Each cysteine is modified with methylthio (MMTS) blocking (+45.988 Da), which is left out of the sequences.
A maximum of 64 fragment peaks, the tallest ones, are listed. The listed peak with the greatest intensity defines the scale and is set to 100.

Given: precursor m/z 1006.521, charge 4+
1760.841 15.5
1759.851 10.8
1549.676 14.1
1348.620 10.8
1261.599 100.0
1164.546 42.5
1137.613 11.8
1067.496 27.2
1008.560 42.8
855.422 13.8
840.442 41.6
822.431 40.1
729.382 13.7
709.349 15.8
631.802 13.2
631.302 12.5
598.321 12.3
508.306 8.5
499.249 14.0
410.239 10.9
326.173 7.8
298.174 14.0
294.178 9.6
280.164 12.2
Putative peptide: ELTSPQALPLSPITSPILNYQPLSNSPPPDFDFDLAK
Match confidence: tentative, 60%
Not ruled out: none of these (tentative, 40%)
Measured neutral mass: 4022.055 Da
Ions assigned: {"y11": 1261.599, "y10": 1164.546, "b8": 840.442, "b8-H2O": 822.431, "y9": 1067.496, "b7-H2O": 709.349, "y16 iso1": 1760.841, "y14": 1549.676, "int. PLSNS": 499.249, "int. PLS": 298.174, "y7": 855.422, "y11^2 iso1": 631.802, "y11^2": 631.302, "int. PLS-H2O": 280.164, "b11": 1137.613, "int. PQAL": 410.239, "y16": 1759.851, "y12": 1348.620, "int. PLSPI": 508.306, "b3-H2O": 326.173}

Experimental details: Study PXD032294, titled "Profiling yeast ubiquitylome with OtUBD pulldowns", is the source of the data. Taxon: Saccharomyces cerevisiae. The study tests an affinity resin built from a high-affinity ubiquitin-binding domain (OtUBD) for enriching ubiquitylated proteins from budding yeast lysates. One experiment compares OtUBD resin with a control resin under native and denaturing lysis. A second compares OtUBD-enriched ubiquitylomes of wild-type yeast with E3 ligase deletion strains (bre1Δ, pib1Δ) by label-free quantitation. Recorded for this sample: material: whole cell lysate, affinity pulldown eluate; medium: YPD; time: mid-exponential phase. Proteins were digested with trypsin. Spectra from Q Exactive.